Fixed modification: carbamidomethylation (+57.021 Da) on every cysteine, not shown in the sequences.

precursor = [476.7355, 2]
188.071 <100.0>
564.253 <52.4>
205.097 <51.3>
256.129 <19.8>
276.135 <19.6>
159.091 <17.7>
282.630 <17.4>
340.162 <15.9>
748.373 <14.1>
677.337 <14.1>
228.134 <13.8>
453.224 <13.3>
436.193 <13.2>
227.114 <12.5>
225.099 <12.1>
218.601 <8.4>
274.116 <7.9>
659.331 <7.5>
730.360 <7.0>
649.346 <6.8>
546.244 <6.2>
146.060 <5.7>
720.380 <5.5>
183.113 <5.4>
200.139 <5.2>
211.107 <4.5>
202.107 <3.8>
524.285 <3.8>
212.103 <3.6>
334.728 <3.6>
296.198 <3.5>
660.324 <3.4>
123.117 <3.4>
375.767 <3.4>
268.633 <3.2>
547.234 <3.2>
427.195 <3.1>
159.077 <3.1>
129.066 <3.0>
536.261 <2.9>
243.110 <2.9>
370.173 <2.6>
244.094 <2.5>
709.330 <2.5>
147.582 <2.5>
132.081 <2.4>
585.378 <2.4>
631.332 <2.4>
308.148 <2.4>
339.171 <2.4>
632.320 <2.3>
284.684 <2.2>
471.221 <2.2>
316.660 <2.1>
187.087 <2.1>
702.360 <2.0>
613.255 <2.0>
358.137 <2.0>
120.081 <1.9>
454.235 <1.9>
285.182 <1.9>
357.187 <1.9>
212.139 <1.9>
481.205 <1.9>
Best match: HSPNQLAW
Reliability: confident, 99%
Mods: none | Calculated mass: 951.4563 Da | Precursor error: +0.2 ppm | Explained intensity: 53% | Neutral mass: 951.456 Da | Cleavage: one end was not made by the enzyme | Residues whose order the peaks leave open: H1-S2, P3-N4
Annotated peaks: 205.10 y1 +W, 276.14 y2 +A, 225.10 b2 +HS, 436.19 b4 +PN, 218.60 b4++, 564.25 b5 +Q, 282.63 b5++, 677.34 b6 +L, 339.17 b6++, 748.37 b7 +A, 187.09 y1-H2O, 546.24 b5-H2O, 274.12 b5-NH3++, 659.33 b6-H2O, 730.36 b7-H2O, 536.26 a5, 649.35 a6, 720.38 a7, 212.10 internal PN, 243.11 internal NQ, 340.16 internal PNQ, 427.20 internal SPNQ, 524.29 internal PNQLA, 159.09 immonium W

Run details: Organisms in this study: Escherichia coli and Saccharomyces cerevisiae. The study asks whether the Pol32 subunit of DNA polymerase delta contains a phosphorylation-regulated RPA-binding module that promotes break-induced replication. Recombinant Trx-Pol32 RBM fusion protein, expressed in E. coli, was phosphorylated in vitro by different TAP-tagged yeast kinases. Phosphorylation sites were then mapped by mass spectrometry. Sample details: material: recombinant Trx-Pol32 RBM (aa 248-264) fusion protein expressed in E. coli; treatment: in vitro kinase reaction with TAP-tagged Cdc7. Proteins were proteolysed with trypsin. The measurements used Orbitrap Exploris 480 as the mass spectrometer and HCD for fragmentation.